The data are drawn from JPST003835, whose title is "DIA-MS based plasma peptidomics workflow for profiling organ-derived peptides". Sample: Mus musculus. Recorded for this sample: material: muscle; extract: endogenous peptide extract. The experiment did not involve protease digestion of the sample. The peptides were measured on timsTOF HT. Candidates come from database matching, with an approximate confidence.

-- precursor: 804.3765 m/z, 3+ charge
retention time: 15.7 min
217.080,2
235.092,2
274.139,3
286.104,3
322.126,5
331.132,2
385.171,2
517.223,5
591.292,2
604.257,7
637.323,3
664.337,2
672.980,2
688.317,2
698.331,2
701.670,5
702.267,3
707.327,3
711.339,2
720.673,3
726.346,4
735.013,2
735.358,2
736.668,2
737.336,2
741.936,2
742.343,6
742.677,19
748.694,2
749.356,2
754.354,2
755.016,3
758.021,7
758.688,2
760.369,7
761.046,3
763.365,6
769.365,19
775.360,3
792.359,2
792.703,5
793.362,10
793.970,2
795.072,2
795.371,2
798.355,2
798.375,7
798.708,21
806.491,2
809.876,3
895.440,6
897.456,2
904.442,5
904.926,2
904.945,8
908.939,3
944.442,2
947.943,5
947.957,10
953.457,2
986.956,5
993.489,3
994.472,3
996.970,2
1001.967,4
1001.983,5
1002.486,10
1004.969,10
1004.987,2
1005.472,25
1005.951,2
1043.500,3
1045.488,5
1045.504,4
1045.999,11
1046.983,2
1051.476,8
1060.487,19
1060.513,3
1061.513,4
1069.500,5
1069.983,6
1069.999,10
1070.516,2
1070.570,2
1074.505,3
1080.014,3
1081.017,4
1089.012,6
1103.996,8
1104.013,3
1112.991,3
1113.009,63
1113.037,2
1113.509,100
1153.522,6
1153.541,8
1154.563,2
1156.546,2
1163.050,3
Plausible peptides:
1. SVSENSWSNFKSKHPSSISSES [high]
Chemical formula: C102H155N29O39; Calculated mass: 2410.1037 Da; Bond coverage: 11 of 21; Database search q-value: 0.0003; From protein: Seminal vesicle secretory protein 5 (Svs5, P30933); Protein positions: 57-78; Protein's organism: Mus musculus; Measured neutral mass: 2410.108 Da; Order not shown by the fragments: S1-V2, W7-F10, K11-H14, P15-I18
Fragment assignments: 1113.509 y20++ isotope, 1113.009 y20++, 798.708 precursor-NH3+++, 1060.487 y19-H2O++, 793.362 y8, 1002.486 b18++ isotope, 1004.969 y18++, 947.957 y17++, 1069.999 y19++ isotope, 904.945 y16++ isotope, 1103.996 y20-H2O++, 1153.541 b21++, 604.257 b6, 798.375 precursor-H2O+++, 1089.012 b20++, 895.440 y16-H2O++, 742.343 y20+++, 1001.983 b18++, 322.126 y3, 1069.500 y19++, 904.442 y16++, 517.223 b5, 1045.504 b19++, 637.323 y12++, 809.876 b14++, 1080.014 b20-H2O++, 775.360 y8-H2O, 274.139 b3, 993.489 b18-NH3++, 217.080 y2-H2O, 235.092 y2, 385.171 b4-H2O